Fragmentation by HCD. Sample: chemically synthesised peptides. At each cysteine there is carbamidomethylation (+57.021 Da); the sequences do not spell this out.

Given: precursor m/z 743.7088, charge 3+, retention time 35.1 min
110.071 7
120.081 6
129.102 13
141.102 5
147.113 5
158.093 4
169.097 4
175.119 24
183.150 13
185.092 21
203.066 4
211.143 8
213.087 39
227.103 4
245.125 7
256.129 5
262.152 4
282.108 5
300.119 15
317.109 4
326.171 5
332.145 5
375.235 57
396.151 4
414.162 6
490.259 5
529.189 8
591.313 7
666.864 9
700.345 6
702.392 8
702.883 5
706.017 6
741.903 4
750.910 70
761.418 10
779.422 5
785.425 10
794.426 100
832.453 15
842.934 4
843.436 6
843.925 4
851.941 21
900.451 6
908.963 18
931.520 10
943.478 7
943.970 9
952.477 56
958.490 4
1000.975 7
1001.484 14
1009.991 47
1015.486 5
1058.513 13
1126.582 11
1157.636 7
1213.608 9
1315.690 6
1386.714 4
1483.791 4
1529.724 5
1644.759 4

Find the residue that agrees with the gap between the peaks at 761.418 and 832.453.
The match is alanine (A): gap 71.035, residue mass 71.037.

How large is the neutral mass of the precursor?
2228.105 Da, from (m/z − 1.00728) × 3.

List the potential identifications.
LPDSNDSPASASRVAGITDLSR (0.99)

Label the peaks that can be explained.
internal PA-28 (141.102) | y1-17 (158.093) | internal PA (169.097) | y1 (175.119) | a2 (183.150) | internal SP (185.092) | internal DS (203.066) | b2 (211.143) | internal PD (213.087) | y2-17 (245.125) | internal SPA (256.129) | y2 (262.152) | internal PDS-18 (282.108) | internal PDS (300.119) | internal DSN (317.109) | b3 (326.171) | y3 (375.235) | internal PDSN (414.162) | y4 (490.259) | internal PDSND (529.189) | y5 (591.313) | y13^2+ (666.864) | y14^2+ (702.392) | y21^3+ (706.017) | y15-18^2+ (741.903) | y15^2+ (750.910) | y7 (761.418) | y16-18^2+ (785.425) | y16^2+ (794.426) | y8 (832.453) | y17-18^2+ (842.934) | y17-17^2+ (843.436) | y17^2+ (851.941) | y18-17^2+ (900.451) | y18^2+ (908.963) | y9 (931.520) | y19-18^2+ (943.478) | y19-17^2+ (943.970) | y19^2+ (952.477) | y20-18^2+ (1000.975) | y20-17^2+ (1001.484) | y20^2+ (1009.991) | y21^2+ (1058.513) | y11-17 (1157.636) | y13-17 (1315.690) | y15-17 (1483.791)